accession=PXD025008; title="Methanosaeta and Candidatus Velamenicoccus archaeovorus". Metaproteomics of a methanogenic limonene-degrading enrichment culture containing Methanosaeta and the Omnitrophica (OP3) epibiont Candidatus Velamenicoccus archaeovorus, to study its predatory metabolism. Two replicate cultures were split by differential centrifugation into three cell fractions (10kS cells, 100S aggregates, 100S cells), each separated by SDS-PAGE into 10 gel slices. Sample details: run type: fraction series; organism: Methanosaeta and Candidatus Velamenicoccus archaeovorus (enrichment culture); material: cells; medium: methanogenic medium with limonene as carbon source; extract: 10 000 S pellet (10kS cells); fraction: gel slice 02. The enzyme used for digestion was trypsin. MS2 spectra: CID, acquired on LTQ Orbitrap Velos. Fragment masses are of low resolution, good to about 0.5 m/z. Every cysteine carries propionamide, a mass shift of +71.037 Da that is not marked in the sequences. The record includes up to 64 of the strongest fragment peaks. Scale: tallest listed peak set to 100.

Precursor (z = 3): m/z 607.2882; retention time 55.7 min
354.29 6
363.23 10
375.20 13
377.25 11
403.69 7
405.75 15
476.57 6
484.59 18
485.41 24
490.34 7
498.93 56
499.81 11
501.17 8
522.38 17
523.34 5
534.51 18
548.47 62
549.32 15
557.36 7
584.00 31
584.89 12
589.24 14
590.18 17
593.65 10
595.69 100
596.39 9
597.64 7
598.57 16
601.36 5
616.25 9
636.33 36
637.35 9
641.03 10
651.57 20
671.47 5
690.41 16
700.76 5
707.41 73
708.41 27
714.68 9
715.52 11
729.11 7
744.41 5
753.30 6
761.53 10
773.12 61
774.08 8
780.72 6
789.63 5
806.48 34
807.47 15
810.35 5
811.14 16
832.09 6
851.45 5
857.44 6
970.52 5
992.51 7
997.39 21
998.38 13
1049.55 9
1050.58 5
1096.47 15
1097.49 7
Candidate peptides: {"QFGGEDHGWVANFSIR": 0.99}
Chemical formula: C82H114N24O24
Error: -0.6 ppm
Precursor neutral mass: 1818.843 Da
Peak labels: y6++ at 354.29; y3 at 375.20; b8-H2O++ at 405.75; b9-H2O++ at 498.93; b5-H2O at 501.17; y4 at 522.38; y4 iso1 at 523.34; b10-H2O++ at 548.47; b10++ at 557.36; b11-H2O++ at 584.00; b6-H2O at 616.25; y5 at 636.33; y5 iso1 at 637.35; b12-H2O++ at 641.03; y11++ at 651.57; y6-NH3 at 690.41; y6 at 707.41; y6 iso1 at 708.41; y13++ at 744.41; b7-H2O at 753.30; y14++ at 773.12; y7 at 806.48; y7 iso1 at 807.47; b8-H2O at 810.35; y8 at 992.51; y9 at 1049.55; y9 iso1 at 1050.58; b10-NH3 at 1096.47; b10-NH3 iso1 at 1097.49